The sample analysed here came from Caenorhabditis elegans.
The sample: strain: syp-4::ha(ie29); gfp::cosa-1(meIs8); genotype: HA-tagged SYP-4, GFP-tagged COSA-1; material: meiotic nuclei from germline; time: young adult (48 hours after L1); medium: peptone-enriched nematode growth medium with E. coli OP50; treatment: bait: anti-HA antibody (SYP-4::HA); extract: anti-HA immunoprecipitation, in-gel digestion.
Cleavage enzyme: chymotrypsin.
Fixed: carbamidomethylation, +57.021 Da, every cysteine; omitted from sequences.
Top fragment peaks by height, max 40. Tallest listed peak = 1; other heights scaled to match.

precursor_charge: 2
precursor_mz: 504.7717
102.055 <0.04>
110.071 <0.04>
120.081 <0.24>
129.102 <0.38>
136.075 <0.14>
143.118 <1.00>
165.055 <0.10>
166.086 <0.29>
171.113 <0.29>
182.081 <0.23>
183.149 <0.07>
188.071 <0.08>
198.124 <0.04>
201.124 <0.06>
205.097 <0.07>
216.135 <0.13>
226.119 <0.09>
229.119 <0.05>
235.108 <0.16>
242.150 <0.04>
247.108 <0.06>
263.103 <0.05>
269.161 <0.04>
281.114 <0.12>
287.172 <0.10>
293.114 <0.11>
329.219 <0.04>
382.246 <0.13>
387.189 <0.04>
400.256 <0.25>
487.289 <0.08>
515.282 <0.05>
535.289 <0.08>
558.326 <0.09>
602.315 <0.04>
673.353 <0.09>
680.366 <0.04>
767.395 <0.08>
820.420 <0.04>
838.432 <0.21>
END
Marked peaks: 166.086 (y1 +F), 281.114 (y2 +D), 680.366 (y6), 767.395 (y7 +S), 838.432 (y8 +A), 171.113 (b2 +GI), 242.150 (b3 +A), 263.103 (y2-18), 820.420 (y8-18), 143.118 (a2), 198.124 (SK-18 internal), 201.124 (IS internal), 216.135 (SK internal), 269.161 (ASK-18 internal), 287.172 (ASK internal), 329.219 (SKI internal), 387.189 (ISAD internal), 400.256 (IASK internal), 120.081 (immonium F)
Best match: GIASKISADF
Match probability: 99%
Elemental formula: C45H73N11O15; Theoretical neutral mass: 1007.5288 Da; Error: +0.1 ppm; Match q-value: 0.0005; Protein: Aspartic protease 6 (asp-6, O01530); Species: Caenorhabditis elegans; Order not shown by the fragments: G1-I2, K5-A8